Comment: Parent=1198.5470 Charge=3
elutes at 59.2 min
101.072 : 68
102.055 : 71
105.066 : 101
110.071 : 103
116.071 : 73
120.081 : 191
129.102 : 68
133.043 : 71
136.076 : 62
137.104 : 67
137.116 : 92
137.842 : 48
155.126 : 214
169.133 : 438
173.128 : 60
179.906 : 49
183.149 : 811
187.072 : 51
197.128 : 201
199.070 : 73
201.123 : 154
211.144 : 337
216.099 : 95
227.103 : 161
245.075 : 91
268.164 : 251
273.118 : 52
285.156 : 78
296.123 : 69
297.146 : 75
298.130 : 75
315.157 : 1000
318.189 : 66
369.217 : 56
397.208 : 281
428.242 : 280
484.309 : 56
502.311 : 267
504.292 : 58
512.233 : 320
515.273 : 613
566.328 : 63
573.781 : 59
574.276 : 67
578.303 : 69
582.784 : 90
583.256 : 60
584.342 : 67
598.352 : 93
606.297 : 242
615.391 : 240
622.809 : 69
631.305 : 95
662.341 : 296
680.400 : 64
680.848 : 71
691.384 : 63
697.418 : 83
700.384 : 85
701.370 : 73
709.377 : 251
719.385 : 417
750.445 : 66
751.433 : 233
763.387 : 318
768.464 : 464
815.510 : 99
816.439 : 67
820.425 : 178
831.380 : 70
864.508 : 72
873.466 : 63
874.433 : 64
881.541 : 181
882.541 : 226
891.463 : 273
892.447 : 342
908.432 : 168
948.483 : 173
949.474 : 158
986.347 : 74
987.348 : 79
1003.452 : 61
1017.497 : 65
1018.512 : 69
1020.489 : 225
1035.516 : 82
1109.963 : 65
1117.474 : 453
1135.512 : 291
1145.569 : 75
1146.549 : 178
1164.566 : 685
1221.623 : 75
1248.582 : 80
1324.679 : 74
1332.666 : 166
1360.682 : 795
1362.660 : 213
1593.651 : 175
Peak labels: 315.157 (y2+) | 183.149 (internal-PI-CO) | 1360.682 (b14+) | 1164.566 (b12+) | 515.273 (y4+) | 1117.474 (y19++) | 169.133 (internal-PV-CO) | 719.385 (b7+) | 211.144 (internal-PI) | 512.233 (internal-PIGED) | 763.387 (y6+) | 662.341 (y5+) | 1135.512 (y9+) | 397.208 (internal-PIGE) | 428.242 (y3+) | 891.463 (b9+) | 268.164 (internal-PIG) | 606.297 (b6+) | 1020.489 (y8+) | 155.126 (y1+) | 197.128 (internal-PV) | 120.081 (F immonium) | 1146.549 (b12-H2O+) | 820.425 (b8+) | 948.483 (b10+) | 227.103 (internal-EP) | 201.123 (internal-SI) | 110.071 (H immonium) | 216.099 (b2+) | 631.305 (b13++) | 137.116 (y1-H2O+) | 245.075 (internal-ED) | 582.784 (b12++) | 1035.516 (b11+) | 1248.582 (y10+) | 298.130 (y2-NH3+) | 297.146 (y2-H2O+) | 701.370 (b7-H2O+) | 199.070 (b2-NH3+) | 133.043 (C(cam) immonium) | 680.848 (b14++) | 102.055 (E immonium) | 578.303 (a6+) | 101.072 (Q immonium) | 574.276 (b12-NH3++) | 1017.497 (b11-H2O+) | 874.433 (b9-NH3+) | 873.466 (b9-H2O+) | 691.384 (a7+) | 1003.452 (y8-NH3+) | 173.128 (internal-SI-CO) | 573.781 (b12-H2O++) | 273.118 (b3+) | 187.072 (internal-GE)
Match: SQGPVHITAGSEPVPIGEDEDDDLDQETFSIC(+57.02)K(+8.01)
Probability correct: 99%
Formula: C145[13C]6H233N37[15N]2O60S; Precursor mass error: -1.4 ppm; Bonds covered: 20 of 32; Species: Homo sapiens; Residues the ladder does not order: S1-Q2, P4-H6, P15-D23, Q26-E27

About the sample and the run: Organism: Homo sapiens. Recorded for this sample: strain: HEK293T; material: nuclear extract pull-down; extract: mononucleosome pull-down, in-gel digest; bait: H2AK119ub1 mononucleosome and unmodified H2A mononucleosome mixed. Proteolytic enzyme: trypsin. Recorded with HCD fragmentation (instrument: Q Exactive).